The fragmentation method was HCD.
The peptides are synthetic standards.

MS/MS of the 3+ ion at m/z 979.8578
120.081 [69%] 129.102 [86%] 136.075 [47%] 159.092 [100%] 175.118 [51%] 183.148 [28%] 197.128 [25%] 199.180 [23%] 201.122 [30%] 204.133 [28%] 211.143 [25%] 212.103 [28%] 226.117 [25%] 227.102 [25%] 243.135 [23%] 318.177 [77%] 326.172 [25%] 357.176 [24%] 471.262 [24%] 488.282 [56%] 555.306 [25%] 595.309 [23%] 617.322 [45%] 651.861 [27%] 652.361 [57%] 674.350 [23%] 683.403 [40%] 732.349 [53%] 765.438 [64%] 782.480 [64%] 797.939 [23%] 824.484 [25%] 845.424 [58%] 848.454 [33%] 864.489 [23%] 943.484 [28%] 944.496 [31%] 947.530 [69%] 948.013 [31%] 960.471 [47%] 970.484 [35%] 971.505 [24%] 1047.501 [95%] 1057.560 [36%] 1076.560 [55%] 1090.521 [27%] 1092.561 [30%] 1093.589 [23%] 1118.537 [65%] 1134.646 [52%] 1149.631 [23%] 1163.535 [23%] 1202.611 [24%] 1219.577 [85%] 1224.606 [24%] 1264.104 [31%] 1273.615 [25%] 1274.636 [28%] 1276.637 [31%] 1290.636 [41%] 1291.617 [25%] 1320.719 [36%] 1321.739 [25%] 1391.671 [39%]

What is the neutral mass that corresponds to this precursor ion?
M = (m/z − 1.00728) × 3 = 2936.552 Da.

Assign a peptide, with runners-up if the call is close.
VKVLENVPPGTWLLTATASDLDEGINGK - almost certain, 99%

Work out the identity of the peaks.
  204.133 y2
  318.177 y3
  488.282 y5
  617.322 y6
  732.349 y7
  845.424 y8
  960.471 y9
  1047.501 y10
  1118.537 y11
  1219.577 y12
  1290.636 y13
  1391.671 y14
  683.403 b6
  782.480 b7
  1134.646 b11
  1320.719 b12
  824.484 b15²⁺
  129.102 y1-H2O
  471.262 y5-NH3
  1273.615 y13-NH3
  211.143 b2-NH3
  765.438 b7-NH3
  651.861 b12-H2O²⁺
  652.361 b12-NH3²⁺
  197.128 int. VP
  243.135 int. LE
  357.176 int. LEN
  159.092 imm. W

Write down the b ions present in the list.
b6, b7, b11, b12 and b15.